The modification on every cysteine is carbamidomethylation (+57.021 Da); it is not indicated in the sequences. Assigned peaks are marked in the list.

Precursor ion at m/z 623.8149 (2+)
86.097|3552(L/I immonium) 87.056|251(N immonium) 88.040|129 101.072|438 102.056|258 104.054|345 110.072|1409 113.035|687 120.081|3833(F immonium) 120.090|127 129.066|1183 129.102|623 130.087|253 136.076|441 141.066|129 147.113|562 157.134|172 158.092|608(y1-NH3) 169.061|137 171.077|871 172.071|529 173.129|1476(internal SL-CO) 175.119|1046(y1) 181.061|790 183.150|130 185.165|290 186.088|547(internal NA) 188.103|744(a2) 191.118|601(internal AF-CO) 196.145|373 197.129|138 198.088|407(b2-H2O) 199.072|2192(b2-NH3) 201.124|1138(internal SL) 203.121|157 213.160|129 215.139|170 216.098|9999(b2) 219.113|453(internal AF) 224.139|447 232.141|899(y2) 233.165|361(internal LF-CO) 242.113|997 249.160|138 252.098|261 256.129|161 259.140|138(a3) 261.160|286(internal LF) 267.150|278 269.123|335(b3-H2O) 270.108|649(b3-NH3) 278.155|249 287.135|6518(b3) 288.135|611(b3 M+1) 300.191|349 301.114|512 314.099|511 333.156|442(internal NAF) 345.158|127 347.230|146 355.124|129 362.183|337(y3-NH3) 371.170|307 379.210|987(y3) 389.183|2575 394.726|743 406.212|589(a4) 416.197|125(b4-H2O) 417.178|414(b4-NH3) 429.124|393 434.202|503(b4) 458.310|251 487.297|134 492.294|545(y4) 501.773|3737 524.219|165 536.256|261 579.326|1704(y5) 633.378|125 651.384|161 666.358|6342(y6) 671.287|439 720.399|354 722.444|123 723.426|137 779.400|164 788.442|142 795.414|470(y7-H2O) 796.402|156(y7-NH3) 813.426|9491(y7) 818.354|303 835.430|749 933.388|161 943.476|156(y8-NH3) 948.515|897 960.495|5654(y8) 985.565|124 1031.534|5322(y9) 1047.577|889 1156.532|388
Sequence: TNAFFSSLFGR - 99%
Monoisotopic mass: 1245.6142 Da
Precursor error: +0.8 ppm
Matched intensity: 71%
Backbone bonds with an ion: 9 of 10
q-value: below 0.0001
From protein: Uncharacterized protein (GPY51_06400, A0A6L9JP38)
Location: 158-168
Organism: Photorhabdus laumondii

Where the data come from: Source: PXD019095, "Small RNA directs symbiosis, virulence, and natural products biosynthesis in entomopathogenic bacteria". Source organism: Photorhabdus laumondii. The peptides result from digestion with trypsin. The measurements were made on Q Exactive.